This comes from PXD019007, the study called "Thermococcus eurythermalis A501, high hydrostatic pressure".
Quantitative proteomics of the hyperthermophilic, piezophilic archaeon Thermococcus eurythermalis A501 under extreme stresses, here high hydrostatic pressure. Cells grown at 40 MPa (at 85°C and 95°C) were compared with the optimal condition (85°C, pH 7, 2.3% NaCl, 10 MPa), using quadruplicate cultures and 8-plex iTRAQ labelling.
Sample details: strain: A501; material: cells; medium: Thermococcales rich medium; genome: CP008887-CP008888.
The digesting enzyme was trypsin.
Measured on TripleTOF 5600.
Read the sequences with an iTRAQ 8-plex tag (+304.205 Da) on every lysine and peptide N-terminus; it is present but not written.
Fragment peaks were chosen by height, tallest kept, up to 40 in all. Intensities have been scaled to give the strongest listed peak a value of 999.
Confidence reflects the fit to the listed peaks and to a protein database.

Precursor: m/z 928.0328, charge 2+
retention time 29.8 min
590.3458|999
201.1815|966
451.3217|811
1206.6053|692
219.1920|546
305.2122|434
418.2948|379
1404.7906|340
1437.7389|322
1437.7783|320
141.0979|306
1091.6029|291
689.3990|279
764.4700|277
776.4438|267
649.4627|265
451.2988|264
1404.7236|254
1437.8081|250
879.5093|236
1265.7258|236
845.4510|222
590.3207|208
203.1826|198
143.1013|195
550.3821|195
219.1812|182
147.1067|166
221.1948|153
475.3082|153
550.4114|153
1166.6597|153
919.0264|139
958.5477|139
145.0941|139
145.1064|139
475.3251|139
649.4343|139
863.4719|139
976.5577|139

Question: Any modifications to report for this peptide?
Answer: No.

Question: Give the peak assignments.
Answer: 451.3217 y1+ +K, 550.3821 y2+ +V, 649.4627 y3+ +V, 764.4700 y4+ +D, 879.5093 y5+ +D, 1166.6597 y8+ +SSI, 1265.7258 y9+ +V, 1437.7783 y11+ +GD, 418.2948 b1+ +L, 475.3251 b2+ +G, 590.3458 b3+ +D, 776.4438 b5+ +VS, 863.4719 b6+ +S, 976.5577 b7+ +I, 1091.6029 b8+ +D, 1206.6053 b9+ +D, 845.4510 b6-H2O+, 958.5477 b7-H2O+, 919.0264 p-H2O++, 305.2122 tag ion

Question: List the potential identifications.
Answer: LGDVSSIDDVVK
Est. probability: 99%

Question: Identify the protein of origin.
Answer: ADP-dependent glucose/glucosamine kinase (glkA, A0A097QU43), residues 374 to 385.